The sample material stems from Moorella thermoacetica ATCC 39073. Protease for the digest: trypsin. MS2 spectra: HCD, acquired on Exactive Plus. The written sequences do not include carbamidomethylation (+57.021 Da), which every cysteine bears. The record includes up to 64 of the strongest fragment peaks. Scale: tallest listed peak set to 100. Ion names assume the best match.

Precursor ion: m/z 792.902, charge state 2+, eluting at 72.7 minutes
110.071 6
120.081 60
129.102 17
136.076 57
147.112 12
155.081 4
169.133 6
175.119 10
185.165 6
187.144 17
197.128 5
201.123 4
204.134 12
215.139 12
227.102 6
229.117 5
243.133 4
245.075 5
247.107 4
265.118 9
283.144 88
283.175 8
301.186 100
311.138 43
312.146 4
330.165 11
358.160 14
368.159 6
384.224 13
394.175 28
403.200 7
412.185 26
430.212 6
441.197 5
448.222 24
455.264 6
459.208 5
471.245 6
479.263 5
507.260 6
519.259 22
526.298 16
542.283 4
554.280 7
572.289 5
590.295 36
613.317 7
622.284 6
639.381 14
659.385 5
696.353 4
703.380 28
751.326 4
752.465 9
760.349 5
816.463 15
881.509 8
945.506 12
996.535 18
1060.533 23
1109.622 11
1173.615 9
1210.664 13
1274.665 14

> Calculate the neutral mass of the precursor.
With 1.00728 as the proton mass, (m/z − 1.00728) × 2 = 1583.789 Da.

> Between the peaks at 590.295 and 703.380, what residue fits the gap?
Peak-to-peak difference 113.085; matches leucine or isoleucine (L/I), residue mass 113.084.

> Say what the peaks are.
147.112 y_1 +K, 204.134 y_2 +G, 301.186 y_3 +P, 448.222 y_4 +M[Oxidation], 519.259 y_5 +A, 590.295 y_6 +A, 703.380 y_7 +L, 816.463 y_8 +L, 945.506 y_9 +E, 1060.533 y_10 +D, 1173.615 y_11 +L, 1274.665 y_12 +T, 311.138 b_2 +FY, 412.185 b_3 +T, 129.102 y_1-H2O, 283.175 y_3-H2O, 384.224 y_4-CH4SO, 430.212 y_4-H2O, 455.264 y_5-CH4SO, 526.298 y_6-CH4SO, 639.381 y_7-CH4SO, 752.465 y_8-CH4SO, 881.509 y_9-CH4SO, 996.535 y_10-CH4SO, 1109.622 y_11-CH4SO, 1210.664 y_12-CH4SO, 394.175 b_3-H2O, 507.260 b_4-H2O, 622.284 b_5-H2O, 751.326 b_6-H2O, 283.144 a_2, 155.081 PG internal, 187.144 TL-CO internal, 197.128 TL-H2O internal, 201.123 LD-CO internal, 215.139 TL internal, 229.117 LD internal, 243.133 EL internal, 245.075 DE internal, 247.107 YT-H2O internal, 265.118 YT internal, 330.165 TLD internal, 358.160 LDE internal, 403.200 LAAM[Oxidation] internal, 459.208 TLDE internal, 471.245 LDEL internal, 120.081 imm F, 136.076 imm Y

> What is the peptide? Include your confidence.
FYTLDELLAAM[Oxidation]PGK (almost certain)

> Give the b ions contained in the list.
b2 and b3.

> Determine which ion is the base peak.
m/z 301.186 is y_3: the last 3 residues (PGK), charge 1+.

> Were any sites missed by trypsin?
Zero.

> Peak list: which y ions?
y1, y2, y3, y4, y5, y6, y7, y8, y9, y10, y11 and y12.